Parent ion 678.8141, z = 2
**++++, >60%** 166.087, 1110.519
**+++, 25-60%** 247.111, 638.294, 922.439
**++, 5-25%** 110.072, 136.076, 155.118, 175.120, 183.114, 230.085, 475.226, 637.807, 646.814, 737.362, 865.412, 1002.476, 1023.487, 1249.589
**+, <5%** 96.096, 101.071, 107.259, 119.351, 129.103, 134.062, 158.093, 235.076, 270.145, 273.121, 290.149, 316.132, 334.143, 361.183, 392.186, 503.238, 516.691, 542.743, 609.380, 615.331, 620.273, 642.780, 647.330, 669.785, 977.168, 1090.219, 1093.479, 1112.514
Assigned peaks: 175.12 -> y1 +R | 290.15 -> y2 +D | 361.18 -> y3 +A | 475.23 -> y4 +N | 638.29 -> y5 +Y | 737.36 -> y6 +V | 865.41 -> y7 +Q | 922.44 -> y8 +G | 1023.49 -> y9 +T | 1110.52 -> y10 +S | 247.11 -> b2 +VM[Oxidation] | 334.14 -> b3 +S | 620.27 -> b6 +TGQ | 158.09 -> y1-NH3 | 273.12 -> y2-NH3 | 503.24 -> y9-H2O^2+ | 1093.48 -> y10-NH3 | 183.11 -> b2-CH4SO | 270.15 -> b3-CH4SO | 316.13 -> b3-H2O | 646.81 -> precursor-CH4SO^2+ | 235.08 -> int. M[Oxidation]S | 101.07 -> imm. Q | 136.08 -> imm. Y
Suggested sequence: VM[Oxidation]STGQVYNADR 0.99
Modifications: oxidation on M2 | Elemental formula: C55H89N17O21S | Precursor error: -0.2 ppm | Share of listed intensity explained: 69% | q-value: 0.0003 | Observed mass: 1355.614 Da

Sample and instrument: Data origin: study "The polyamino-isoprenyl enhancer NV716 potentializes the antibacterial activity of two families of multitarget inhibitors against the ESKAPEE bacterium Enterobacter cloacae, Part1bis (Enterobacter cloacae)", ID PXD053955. The biological material was derived from Enterobacter cloacae. The sample: strain: ATCC 23355; material: cell lysate; extract: streptavidin enrichment of click-labelled proteins. The digest was prepared with trypsin. These spectra were measured on Q Exactive Plus. These are deconvoluted peaks, so an ion of higher charge, the precursor included, can appear at its 1+ m/z.